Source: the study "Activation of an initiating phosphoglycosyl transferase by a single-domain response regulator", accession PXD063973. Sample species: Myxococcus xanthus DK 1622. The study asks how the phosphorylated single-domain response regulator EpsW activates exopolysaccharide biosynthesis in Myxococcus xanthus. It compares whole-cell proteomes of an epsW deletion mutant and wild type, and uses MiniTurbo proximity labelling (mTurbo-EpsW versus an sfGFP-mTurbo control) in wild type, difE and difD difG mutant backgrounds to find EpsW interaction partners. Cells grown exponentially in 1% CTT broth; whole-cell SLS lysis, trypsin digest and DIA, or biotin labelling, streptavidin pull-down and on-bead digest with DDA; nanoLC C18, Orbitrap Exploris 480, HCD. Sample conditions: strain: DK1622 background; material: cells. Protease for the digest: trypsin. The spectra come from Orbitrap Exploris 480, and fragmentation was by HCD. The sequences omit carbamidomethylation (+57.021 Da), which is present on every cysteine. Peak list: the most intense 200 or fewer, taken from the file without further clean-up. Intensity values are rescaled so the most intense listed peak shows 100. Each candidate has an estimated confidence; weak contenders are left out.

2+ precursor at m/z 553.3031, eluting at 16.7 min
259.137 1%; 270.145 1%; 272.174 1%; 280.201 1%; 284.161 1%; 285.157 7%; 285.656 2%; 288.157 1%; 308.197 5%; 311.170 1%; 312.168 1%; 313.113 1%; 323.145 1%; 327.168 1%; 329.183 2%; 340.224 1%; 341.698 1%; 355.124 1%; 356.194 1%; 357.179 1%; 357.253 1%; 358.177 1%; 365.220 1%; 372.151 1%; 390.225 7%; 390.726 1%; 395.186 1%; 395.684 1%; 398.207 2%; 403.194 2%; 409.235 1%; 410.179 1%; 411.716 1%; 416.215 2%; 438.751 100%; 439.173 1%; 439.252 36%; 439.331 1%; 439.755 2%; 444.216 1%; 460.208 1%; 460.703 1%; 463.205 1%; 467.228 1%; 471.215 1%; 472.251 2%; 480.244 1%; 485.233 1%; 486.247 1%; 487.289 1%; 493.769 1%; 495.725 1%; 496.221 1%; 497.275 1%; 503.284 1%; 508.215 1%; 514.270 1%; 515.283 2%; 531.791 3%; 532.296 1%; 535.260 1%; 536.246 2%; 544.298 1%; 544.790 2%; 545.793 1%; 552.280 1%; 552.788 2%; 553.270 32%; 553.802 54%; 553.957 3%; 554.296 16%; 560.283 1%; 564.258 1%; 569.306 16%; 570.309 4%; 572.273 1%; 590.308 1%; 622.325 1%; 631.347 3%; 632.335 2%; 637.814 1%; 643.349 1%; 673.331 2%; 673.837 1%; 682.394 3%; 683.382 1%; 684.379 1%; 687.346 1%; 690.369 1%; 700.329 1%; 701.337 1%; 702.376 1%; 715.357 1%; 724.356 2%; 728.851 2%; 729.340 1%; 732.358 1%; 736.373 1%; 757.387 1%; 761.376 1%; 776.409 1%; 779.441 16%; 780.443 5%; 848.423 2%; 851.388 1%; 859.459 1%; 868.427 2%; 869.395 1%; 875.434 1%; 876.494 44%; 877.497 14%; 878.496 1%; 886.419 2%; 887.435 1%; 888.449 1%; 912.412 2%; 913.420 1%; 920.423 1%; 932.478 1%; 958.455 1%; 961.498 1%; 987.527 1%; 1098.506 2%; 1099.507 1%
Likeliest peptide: TQPPLPPEAR 99%
Modified residues: none; Calculated mass: 1104.5928 Da; Intensity explained: 57%; Backbone bonds with an ion: 5 of 9; Organism: Myxococcus xanthus; Order taken from the database: T1-Q2, P7-R10
Fragment matches: y4 = 472.25, y5 = 569.31, y5++ = 285.16, y6 = 682.39, y6++ = 341.70, y7 = 779.44, y7++ = 390.23, y8 = 876.49, y8++ = 438.75, b3 = 327.17, y9-NH3 = 987.53, precursor-H2O++ = 544.30, precursor-NH3++ = 544.79, internal PPL = 308.20, internal PPLPPE = 631.35, y5++ iso1 = 285.66, y7++ iso1 = 390.73, y8++ iso1 = 439.25, y8++ iso2 = 439.76, y5 iso1 = 570.31, y7 iso1 = 780.44, y8 iso1 = 877.50, y8 iso2 = 878.50